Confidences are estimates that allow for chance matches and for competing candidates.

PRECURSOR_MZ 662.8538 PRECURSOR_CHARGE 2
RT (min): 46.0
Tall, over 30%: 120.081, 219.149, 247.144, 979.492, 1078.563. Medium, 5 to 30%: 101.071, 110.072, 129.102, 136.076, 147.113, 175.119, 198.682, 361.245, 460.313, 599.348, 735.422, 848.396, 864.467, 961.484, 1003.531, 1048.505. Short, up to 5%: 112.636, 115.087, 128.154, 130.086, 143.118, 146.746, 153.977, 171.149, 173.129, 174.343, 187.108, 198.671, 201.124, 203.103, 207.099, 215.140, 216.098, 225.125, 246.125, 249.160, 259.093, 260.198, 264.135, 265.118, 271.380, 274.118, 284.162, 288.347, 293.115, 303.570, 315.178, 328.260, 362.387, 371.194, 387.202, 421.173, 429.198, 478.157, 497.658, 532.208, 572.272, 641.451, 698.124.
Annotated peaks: 147.113: y1; 260.198: y2; 361.245: y3; 460.313: y4; 735.422: y7; 864.467: y8; 979.492: y9; 1078.563: y10; 247.144: b2; 129.102: y1-18; 130.086: y1-17; 961.484: y9-18; 572.272: b5-18; 219.149: a2; 173.129: int(TV-28); 201.124: int(TV); 215.140: int(TL); 120.081: Imm-F
Best match: FVVDESSTVTLK
Confidence in the match: 0.99
Mods: none | Chemical formula: C59H97N13O21 | Calculated monoisotopic mass: 1323.6922 Da | Error: +0.6 ppm | Explained intensity: 68% | Precursor neutral mass: 1323.693 Da | Order not shown by the fragments: F1-V2, S6-T8

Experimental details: Sample source (organism): Schistosoma mansoni. Sample details: material: esophageal fragment; time: adult, 45 days after mouse infection. Peptides were generated by digestion with trypsin.